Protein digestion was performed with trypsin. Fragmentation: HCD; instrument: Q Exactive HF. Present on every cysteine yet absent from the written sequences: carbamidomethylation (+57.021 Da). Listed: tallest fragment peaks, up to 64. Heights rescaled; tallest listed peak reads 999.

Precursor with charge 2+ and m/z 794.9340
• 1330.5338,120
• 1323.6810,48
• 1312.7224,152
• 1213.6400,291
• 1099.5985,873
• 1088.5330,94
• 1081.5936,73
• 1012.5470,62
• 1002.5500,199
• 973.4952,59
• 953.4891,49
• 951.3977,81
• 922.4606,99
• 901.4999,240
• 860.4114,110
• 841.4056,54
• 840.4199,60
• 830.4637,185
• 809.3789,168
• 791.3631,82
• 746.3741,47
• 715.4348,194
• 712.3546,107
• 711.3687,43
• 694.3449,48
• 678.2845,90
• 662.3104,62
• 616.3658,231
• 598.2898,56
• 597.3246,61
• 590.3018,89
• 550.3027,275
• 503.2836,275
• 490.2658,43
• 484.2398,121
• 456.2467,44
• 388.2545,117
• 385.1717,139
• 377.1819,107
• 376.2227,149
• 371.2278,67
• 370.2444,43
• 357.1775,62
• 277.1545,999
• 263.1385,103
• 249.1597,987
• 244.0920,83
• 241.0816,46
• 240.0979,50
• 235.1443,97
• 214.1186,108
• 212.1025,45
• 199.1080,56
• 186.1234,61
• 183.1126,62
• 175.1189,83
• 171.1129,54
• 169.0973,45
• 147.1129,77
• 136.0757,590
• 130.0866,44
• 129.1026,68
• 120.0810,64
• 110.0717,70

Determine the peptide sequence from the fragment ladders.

The precursor sits at m/z 794.9340 with charge 2+, so the neutral mass is 1587.853 Da.

y series read C-terminus first; origin at water plus a proton (19.018):
y1 147.1129: +128.0951 = K
y3 388.2545: +241.1416 = a gap that may be L/I + Q (this step gives no order)
y4 503.2836: +115.0291 = D
y5 616.3658: +113.0822 = L/I
y6 715.4348: +99.0690 = V
y7 830.4637: +115.0289 = D
y8 901.4999: +71.0362 = A
y9 1002.5500: +101.0501 = T
y10 1099.5985: +97.0485 = P
y11 1213.6400: +114.0415 = N
From the final y ion to the full peptide (MH+): 375.22 = an unassigned stretch

Reading the b ions from the N-terminus, with a proton (1.007) as the start:
b2 277.1545: +276.1472 = a gap that may be L/I + Y (this step gives no order)
b3 376.2227: +99.0682 = V
b4 490.2658: +114.0431 = N
b(n) 973.4952: +483.2294 = an unassigned stretch

Result: (276.1472 Da)VNPTADVLD(241.1416 Da)K, incomplete where a mass is shown. Each L may be isoleucine.

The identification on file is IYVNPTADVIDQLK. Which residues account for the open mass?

IY weighs 276.147, for the gap of 276.1472.
QL weighs 241.143, for the gap of 241.1416.
Total: 1587.851 Da calculated, 1587.853 Da from the precursor.

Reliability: 99%
Peak annotations: y1-18 (129.1026), y1-17 (130.0866), Y immonium (136.0757), y1 (147.1129), internal PT-28 (171.1129), internal VN-28 (186.1234), internal PT (199.1080), internal NP (212.1025), internal VN (214.1186), internal YV-28 (235.1443), internal DQ (244.0920), a2 (249.1597), internal YV (263.1385), b2 (277.1545), internal IDQ (357.1775), y3-18 (370.2444), y3-17 (371.2278), b3 (376.2227), internal YVN (377.1819), internal PTAD (385.1717), y3 (388.2545), internal VIDQ (456.2467), internal PTADV (484.2398), b4 (490.2658), y4 (503.2836), y10^2+ (550.3027), internal PTADVI (597.3246), y5 (616.3658), y6 (715.4348), y7 (830.4637), y8 (901.4999), b9 (973.4952), y9 (1002.5500), y10-18 (1081.5936), y10 (1099.5985), y11 (1213.6400)